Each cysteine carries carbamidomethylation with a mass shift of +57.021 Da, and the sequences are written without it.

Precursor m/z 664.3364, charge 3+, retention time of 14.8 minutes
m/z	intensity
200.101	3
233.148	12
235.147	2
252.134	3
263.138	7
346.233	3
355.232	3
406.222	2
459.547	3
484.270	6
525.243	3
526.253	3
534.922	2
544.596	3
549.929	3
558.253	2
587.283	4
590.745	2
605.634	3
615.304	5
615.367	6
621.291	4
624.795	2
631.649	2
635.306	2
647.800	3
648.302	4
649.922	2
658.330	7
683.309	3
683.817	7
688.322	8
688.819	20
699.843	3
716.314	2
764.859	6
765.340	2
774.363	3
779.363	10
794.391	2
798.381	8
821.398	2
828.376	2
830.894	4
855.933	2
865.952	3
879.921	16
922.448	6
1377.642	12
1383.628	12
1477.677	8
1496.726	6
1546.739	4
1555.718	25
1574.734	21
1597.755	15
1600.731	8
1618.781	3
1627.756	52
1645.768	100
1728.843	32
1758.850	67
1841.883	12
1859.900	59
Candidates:
1. VYAGASHPHEAQQPTAITL - probable
Elemental formula: C88H135N25O28
Monoisotopic mass: 1989.9908 Da
Intensity explained: 63%
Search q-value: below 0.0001
Protein: Large ribosomal subunit protein uL13 (rplM, B2URH4)
Species: Akkermansia muciniphila
Order taken from the database: V1-Y2, A3-E10, A11-Q12, P14-T15
Fragment ions:
ion	m/z
y2	233.148
y3	346.233
y6	615.367
b2	263.138
b10 2+	525.243
b12 2+	624.795
b13 2+	688.819
b15	1574.734
b16	1645.768
b17	1758.850
b17 2+	879.921
b18	1859.900
y17-H2O 2+	855.933
b15-NH3 2+	779.363
b16-H2O	1627.756
b18-H2O	1841.883
a2	235.147
a15	1546.739
precursor-H2O 3+	658.330
int AQ	200.101

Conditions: The sample analysed here came from Akkermansia muciniphila ATCC BAA-835. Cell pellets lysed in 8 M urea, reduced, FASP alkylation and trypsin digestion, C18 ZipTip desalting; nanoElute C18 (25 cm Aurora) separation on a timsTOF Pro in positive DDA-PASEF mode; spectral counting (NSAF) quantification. Conditions of this sample: strain: ATCC BAA-835; treatment: monoculture; medium: BHI base medium; material: cell pellet; time: 24 h. Proteolysis was carried out with trypsin. MS used: timsTOF Pro.